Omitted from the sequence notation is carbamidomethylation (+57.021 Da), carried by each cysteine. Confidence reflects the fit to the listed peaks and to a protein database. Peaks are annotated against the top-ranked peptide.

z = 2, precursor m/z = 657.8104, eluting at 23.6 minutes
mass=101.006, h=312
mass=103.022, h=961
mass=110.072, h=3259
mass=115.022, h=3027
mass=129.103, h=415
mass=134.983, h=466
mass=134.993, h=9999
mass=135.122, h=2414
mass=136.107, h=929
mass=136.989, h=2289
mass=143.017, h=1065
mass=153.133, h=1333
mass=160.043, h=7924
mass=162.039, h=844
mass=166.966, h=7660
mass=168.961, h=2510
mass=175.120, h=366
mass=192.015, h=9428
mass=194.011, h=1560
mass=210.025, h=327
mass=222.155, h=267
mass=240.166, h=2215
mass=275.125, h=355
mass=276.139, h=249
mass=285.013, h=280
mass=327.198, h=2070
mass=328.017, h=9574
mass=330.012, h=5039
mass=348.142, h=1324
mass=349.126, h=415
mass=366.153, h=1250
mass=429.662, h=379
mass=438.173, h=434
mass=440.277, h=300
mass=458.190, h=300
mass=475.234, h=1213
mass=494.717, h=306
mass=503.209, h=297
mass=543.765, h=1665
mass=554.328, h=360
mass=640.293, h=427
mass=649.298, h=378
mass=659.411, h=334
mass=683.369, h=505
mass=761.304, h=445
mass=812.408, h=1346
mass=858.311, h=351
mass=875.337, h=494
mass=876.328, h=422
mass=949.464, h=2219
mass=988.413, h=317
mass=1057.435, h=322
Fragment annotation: 110.072 (imm(H)), 135.122 (y1-H2O), 136.107 (y1-NH3), 153.133 (y1), 222.155 (y2-H2O), 240.166 (y2), 327.198 (y3), 348.142 (b3-H2O), 349.126 (b3-NH3), 366.153 (b3), 429.662 (b7-NH3 2+), 438.173 (b7 2+), 440.277 (y4), 475.234 (y8 2+), 494.717 (b8 2+), 503.209 (b4), 543.765 (y9 2+), 554.328 (y5), 649.298 (p-NH3 2+), 683.369 (y6), 761.304 (b6), 812.408 (y7), 858.311 (b7-NH3), 875.337 (b7), 949.464 (y8), 988.413 (b8), 1057.435 (b9-H2O)
Peptide call: NNHHEENISSK[Label:13C(6)] (confidence 99%)
Monoisotopic mass: 1313.6056 Da | Share of listed intensity explained: 29% | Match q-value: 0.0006 | Protein: Spectrin alpha chain, non-erythrocytic 1 (Sptan1, P16546) | Location: 1940-1950 | Order taken from the database: none

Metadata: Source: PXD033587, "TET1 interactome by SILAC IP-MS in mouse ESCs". The specimen is from Mus musculus. Conditions of this sample: material: embryonic stem cells; silac mix: Tet1 FLAG IP (light) vs empty vector IP (heavy). The protein sample was treated with trypsin for digestion. The spectra come from LTQ Orbitrap Velos, and fragmentation was by HCD.